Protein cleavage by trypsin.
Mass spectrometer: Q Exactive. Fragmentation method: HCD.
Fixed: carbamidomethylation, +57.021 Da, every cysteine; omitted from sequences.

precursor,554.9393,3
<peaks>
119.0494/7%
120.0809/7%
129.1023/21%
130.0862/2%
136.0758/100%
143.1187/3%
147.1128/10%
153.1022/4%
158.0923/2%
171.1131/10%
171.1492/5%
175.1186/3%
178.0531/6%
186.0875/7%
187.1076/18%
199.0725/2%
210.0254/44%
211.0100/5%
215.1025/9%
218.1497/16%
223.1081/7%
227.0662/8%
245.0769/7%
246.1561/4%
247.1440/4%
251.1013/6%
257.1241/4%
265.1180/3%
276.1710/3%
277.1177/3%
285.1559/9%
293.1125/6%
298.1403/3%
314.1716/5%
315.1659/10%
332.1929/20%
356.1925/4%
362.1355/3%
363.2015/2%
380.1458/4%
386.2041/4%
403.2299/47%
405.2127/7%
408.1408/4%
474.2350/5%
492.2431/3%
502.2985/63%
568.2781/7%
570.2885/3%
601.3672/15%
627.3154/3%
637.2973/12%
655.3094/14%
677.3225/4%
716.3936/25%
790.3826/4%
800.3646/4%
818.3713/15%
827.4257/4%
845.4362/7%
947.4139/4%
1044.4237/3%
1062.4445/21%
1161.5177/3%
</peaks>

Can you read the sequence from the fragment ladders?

With a charge of 3+, the precursor at m/z 554.9393 amounts to 1661.796 Da as a neutral molecule.

y series read C-terminus first; origin at water plus a proton (19.018):
y1 147.1128: +128.0950 = K
y2 218.1497: +71.0369 = A
y3 332.1929: +114.0432 = N
y4 403.2299: +71.0370 = A
y5 502.2985: +99.0686 = V
y6 601.3672: +99.0687 = V
y7 716.3936: +115.0264 = D
y8 845.4362: +129.0426 = E
Spacing between the final y ion and MH+: 817.37 = a gap, left open

Here is the b series, read from the N-terminus and starting from a proton (1.007):
b2 276.1710: +275.1637 = a gap that could be F + K
b3 405.2127: +129.0417 = E
b4 568.2781: +163.0654 = Y
b5 655.3094: +87.0313 = S
b6 818.3713: +163.0619 = Y
b7 947.4139: +129.0426 = E
b8 1062.4445: +115.0306 = D
b9 1161.5177: +99.0732 = V

Together the steps give (275.1637 Da)EYSYEDVVANAK, with each open stretch written as its mass.

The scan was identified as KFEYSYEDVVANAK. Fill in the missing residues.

KF weighs 275.163, for the gap of 275.1637.
The peptide's calculated mass is 1661.794 Da.

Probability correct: 0.99
Peak assignments: y1 147.1128; y2 218.1497; y3 332.1929; y4 403.2299; y5 502.2985; y6 601.3672; y7 716.3936; y8 845.4362; b2 276.1710; b3 405.2127; b4 568.2781; b5 655.3094; b6 818.3713; b7 947.4139; b8 1062.4445; b9 1161.5177; y1-H2O 129.1023; y1-NH3 130.0862; y3-NH3 315.1659; y4-NH3 386.2041; y8-H2O 827.4257; b5-H2O 637.2973; b6-H2O 800.3646; b8-H2O 1044.4237; a5 627.3154; a6 790.3826; internal-VA-CO 143.1187; internal-AN-CO 158.0923; internal-VA 171.1131; internal-AN 186.0875; internal-DV-CO 187.1076; internal-DV 215.1025; internal-YS-CO 223.1081; internal-ED-H2O 227.0662; internal-ED 245.0769; internal-YS 251.1013; internal-ANA 257.1241; internal-EY-CO 265.1180; internal-FE 277.1177; internal-VAN 285.1559; internal-EY 293.1125; internal-DVV 314.1716; internal-VANA 356.1925; internal-EYS-H2O 362.1355; internal-EYS 380.1458; internal-YED 408.1408; F immonium 120.0809; Y immonium 136.0758